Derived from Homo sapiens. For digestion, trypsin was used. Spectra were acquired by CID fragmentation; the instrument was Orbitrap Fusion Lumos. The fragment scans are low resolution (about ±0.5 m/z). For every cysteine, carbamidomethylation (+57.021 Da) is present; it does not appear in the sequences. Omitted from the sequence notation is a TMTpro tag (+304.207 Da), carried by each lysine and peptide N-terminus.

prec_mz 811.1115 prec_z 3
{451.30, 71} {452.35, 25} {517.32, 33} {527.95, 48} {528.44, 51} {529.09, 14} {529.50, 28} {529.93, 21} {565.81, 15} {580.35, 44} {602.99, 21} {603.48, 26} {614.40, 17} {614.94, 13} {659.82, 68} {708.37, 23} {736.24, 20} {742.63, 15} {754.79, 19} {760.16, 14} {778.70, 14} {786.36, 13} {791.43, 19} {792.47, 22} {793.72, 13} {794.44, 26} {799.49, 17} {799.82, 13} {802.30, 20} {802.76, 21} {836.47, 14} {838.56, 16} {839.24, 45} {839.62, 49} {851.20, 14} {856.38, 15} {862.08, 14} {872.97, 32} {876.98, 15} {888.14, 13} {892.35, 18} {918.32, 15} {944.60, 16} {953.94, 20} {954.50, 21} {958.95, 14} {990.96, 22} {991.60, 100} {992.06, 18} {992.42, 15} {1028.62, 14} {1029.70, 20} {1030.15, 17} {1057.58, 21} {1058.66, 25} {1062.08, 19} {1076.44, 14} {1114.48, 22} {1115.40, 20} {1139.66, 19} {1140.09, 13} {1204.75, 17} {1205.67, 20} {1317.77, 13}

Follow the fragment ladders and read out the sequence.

The precursor's neutral mass is 2430.313 Da, given m/z 811.1115 and charge 3+.

The y ions, taken from the C-terminus, build up from water plus a proton (19.018):
y1 451.30: +432.28 = K(+304.21)
y2 580.35: +129.05 = E
y3 708.37: +128.02 = Q
y4 839.62: +131.25 = M
y5 954.50: +114.88 = D
y6 1114.48: +159.98 = C(+57.02)
The gap from the last y ion to the whole peptide (MH+) is 1316.84, which corresponds to a gap, not read here

The b ions, taken from the N-terminus, build up from a proton (1.007):
b2 517.32: +516.31 = a mass that would fit D + P, or L/I + V, after taking off the terminal +304.21
b3 614.40: +97.08 = P
b 944.60: +330.20 = a gap, not read here
b 1057.58: +112.98 = L/I
b 1204.75: +147.17 = F
b 1317.77: +113.02 = L/I

These steps get as far as [gap 516.31]P[gap 330.20]LFLCDMQEK, leaving the gaps open. Read L as L or I.

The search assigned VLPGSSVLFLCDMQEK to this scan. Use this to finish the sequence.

- (tmtpro)-VL: calculated 516.360, observed 516.31
- GSSV: calculated 330.154, observed 330.20
Whole peptide: calculated 2430.315 Da, measured 2430.313.

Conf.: secure
Fragment matches: 451.30 = y1 | 580.35 = y2 | 708.37 = y3 | 839.62 = y4 | 954.50 = y5 | 1114.48 = y6 | 517.32 = b2 | 614.40 = b3 | 944.60 = b7 | 1057.58 = b8 | 1204.75 = b9 | 602.99 = b9++ | 1317.77 = b10 | 659.82 = b10++ | 990.96 = b15++ | 452.35 = y1 13C | 1115.40 = y6 13C